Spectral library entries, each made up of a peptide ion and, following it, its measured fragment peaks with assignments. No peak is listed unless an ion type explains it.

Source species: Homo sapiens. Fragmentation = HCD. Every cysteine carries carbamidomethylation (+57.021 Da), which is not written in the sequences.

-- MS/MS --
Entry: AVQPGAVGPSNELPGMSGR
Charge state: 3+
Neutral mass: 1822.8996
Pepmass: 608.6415
[101.071,21%] imm(Q);[102.055,5%] imm(E);[104.053,3%] imm(M);[127.086,4%] int. PG-CO;[143.118,17%] a2;[155.081,11%] int. PG;
[171.112,17%] b2;[175.119,5%] y1;[226.118,10%] int. QP;[244.092,4%] int. NE;[299.170,11%] b3;[302.647,22%] y6²⁺;
[319.172,3%] y3;[325.186,6%] int. VQP;[428.177,3%] int. PSNE;[436.219,3%] b5-NH3;[450.212,3%] y4;[507.232,14%] y5;
[524.282,4%] b6;[587.258,3%] y6-NH3;[604.286,100%] y6;[623.350,7%] b7;[717.369,8%] y7;[763.374,4%] y16²⁺;
[846.408,4%] y8;[1107.531,4%] b12;[1201.562,7%] y12
Match confidence: 99%